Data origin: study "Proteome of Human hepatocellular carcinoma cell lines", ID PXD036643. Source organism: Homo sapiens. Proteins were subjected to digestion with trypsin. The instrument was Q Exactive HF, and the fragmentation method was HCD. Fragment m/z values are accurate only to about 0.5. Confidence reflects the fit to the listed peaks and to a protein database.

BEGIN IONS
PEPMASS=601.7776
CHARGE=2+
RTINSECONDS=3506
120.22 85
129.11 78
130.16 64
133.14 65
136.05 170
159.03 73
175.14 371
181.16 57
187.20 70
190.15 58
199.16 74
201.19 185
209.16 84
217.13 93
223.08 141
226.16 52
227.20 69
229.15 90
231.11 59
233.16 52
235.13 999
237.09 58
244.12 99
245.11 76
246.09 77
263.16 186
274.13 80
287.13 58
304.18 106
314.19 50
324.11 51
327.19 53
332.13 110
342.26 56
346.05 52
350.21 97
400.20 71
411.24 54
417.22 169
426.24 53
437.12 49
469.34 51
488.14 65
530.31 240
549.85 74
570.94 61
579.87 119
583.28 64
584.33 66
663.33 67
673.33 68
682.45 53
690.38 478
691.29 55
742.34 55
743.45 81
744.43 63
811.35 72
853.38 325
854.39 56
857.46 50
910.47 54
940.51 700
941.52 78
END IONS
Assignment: DFSYC[+57.0215]ILER - confident, 99%
Modifications: carbamidomethylation on C5
Elemental formula: C53H79N13O17S
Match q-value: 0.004
From protein: General transcription factor 3C polypeptide 1 (GTF3C1, Q12789)
Location: 175-183
Organism: Homo sapiens
Termini: one end was not made by the enzyme
Order not shown by the fragments: D1-F2
Assigned peaks:
mz,ion
120.22,imm F
136.05,imm Y
175.14,y1+
235.13,a2+
263.16,b2+
287.13,y2-NH3+
304.18,y2+
332.13,b3-H2O+
350.21,b3+
400.20,y3-NH3+
417.22,y3+
530.31,y4+
690.38,y5+
691.29,y5+ isotope
853.38,y6+
854.39,y6+ isotope
940.51,y7+
941.52,y7+ isotope